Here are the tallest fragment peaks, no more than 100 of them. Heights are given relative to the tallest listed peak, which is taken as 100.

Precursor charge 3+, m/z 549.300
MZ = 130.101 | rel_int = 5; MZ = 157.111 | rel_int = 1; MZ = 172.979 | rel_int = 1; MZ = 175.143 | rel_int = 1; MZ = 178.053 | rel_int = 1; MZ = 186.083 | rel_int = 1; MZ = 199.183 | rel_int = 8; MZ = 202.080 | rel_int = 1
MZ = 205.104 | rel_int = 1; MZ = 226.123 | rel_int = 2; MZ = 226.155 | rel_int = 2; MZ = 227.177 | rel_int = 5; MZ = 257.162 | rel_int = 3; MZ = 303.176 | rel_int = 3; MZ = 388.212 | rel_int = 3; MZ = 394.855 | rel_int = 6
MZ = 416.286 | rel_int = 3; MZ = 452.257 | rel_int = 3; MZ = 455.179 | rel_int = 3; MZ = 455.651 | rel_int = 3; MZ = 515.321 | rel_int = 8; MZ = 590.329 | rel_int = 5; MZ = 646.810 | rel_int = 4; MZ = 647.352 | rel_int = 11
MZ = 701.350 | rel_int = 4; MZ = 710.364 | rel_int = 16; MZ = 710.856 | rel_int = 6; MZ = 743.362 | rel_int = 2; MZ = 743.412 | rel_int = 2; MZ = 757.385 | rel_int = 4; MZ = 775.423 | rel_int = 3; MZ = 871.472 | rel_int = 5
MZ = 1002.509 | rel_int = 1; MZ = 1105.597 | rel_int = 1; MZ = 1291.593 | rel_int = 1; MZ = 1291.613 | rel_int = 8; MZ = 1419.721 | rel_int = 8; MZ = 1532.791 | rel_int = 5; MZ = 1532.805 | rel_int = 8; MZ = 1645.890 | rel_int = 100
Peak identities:
a2+	199.183
b2+	227.177
y2+	303.176
y7++	388.212
y8++	452.257
y5+	590.329
y6+	647.352
y13-H2O++	701.350
y13++	710.364
y7-H2O+	757.385
b8+	871.472
y12+	1291.613
y13+	1419.721
y14+	1532.805
p+	1645.890
Rank 1: ILKEGSDKQGSSIQR [0.99]
Modified residues: none
Chemical formula: C68H120N22O25
Calculated mass: 1644.8795 Da
Explained intensity: 73%
Bond coverage: 8 of 14
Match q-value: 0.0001
Measured neutral mass: 1644.878 Da
Residues the ladder does not order: E4-D7, S11-I13, Q14-R15

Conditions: Experimental condition: organism: Schwanniomyces etchellsii; strain: CECT 11406; material: yeast cells. Proteins were subjected to digestion with trypsin. The peptides were measured on TripleTOF 6600+.